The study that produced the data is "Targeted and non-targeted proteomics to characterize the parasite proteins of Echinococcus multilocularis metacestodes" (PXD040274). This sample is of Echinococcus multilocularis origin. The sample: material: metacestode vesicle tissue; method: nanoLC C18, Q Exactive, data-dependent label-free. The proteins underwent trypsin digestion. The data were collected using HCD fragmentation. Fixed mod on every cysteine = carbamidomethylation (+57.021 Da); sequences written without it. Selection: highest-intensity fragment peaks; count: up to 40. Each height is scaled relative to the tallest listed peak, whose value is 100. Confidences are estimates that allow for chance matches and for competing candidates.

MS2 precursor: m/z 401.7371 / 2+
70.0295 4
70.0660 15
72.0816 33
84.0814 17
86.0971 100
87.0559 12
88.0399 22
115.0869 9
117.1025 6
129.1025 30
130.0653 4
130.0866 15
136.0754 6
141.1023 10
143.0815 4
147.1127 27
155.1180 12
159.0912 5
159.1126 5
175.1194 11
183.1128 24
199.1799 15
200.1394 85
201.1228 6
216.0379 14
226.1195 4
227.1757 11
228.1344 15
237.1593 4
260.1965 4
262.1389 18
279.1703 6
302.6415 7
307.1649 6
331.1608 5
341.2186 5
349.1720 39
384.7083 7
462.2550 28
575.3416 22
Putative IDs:
1. NLLLSDK 75%
2. NILLSDK 25%
Fragment annotation (first sequence): [(84.0814, "immonium K-17"), (86.0971, "immonium L/I"), (87.0559, "a1"), (88.0399, "immonium D"), (129.1025, "y1-18"), (130.0866, "y1-17"), (147.1127, "y1"), (183.1128, "LS-18 internal"), (199.1799, "LL-28 internal"), (200.1394, "a2"), (201.1228, "LS internal"), (227.1757, "LL internal"), (228.1344, "b2"), (262.1389, "y2"), (279.1703, "y5-18^2+"), (331.1608, "y3-18"), (341.2186, "b3"), (349.1720, "y3"), (462.2550, "y4"), (575.3416, "y5")]